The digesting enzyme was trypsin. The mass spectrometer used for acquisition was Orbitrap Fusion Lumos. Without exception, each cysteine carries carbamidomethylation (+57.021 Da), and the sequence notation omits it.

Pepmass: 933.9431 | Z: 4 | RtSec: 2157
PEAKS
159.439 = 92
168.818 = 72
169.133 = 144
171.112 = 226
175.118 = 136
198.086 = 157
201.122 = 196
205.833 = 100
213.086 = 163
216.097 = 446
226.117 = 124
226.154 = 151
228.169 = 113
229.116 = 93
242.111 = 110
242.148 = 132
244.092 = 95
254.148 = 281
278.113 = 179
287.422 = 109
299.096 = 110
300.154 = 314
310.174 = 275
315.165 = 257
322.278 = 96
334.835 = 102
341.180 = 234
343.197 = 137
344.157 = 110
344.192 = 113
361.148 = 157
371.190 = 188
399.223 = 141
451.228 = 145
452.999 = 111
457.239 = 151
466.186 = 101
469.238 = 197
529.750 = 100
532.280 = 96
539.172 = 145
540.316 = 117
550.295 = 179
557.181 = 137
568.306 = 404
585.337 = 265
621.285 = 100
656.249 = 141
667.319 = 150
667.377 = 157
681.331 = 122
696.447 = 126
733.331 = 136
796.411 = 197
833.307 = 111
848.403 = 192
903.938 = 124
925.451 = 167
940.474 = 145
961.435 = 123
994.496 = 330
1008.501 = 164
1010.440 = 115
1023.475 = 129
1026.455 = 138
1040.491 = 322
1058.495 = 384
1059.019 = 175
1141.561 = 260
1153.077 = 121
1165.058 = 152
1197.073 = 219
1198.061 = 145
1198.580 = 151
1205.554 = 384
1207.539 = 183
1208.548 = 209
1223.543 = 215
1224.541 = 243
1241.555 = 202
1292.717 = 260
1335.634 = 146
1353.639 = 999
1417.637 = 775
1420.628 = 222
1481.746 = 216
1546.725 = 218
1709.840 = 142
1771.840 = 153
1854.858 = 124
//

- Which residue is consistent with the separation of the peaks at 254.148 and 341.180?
  A residue mass of 87.032, that of serine (S), matches the observed gap of 87.032.

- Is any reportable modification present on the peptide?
  Yes: oxidation on M29.

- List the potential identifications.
  - GPVSQVVEEDNSVYNTAGIEVKPDFPGGM(ox)DKFYK, 0.95

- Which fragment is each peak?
  226.154 a3, 242.148 int. AGI, 254.148 b3, 300.154 int. GIE, 310.174 y2, 315.165 int. VSQ, 341.180 b4, 343.197 int. TAGI, 344.157 int. NTAG, 371.190 int. AGIE, 399.223 int. GIEV, 451.228 b5-18, 457.239 y3, 469.238 b5, 529.750 y9^2, 550.295 b6-18, 568.306 b6, 585.337 y4, 667.377 b7, 796.411 b8, 925.451 b9, 961.435 y8, 994.496 y9-64, 1040.491 b10, 1058.495 y9, 1141.561 y10-64, 1197.073 y21^2, 1198.580 b23-17^2, 1205.554 y10, 1223.543 b12-18, 1224.541 b12-17, 1241.555 b12, 1353.639 y12-64, 1417.637 y12, 1709.840 y15-64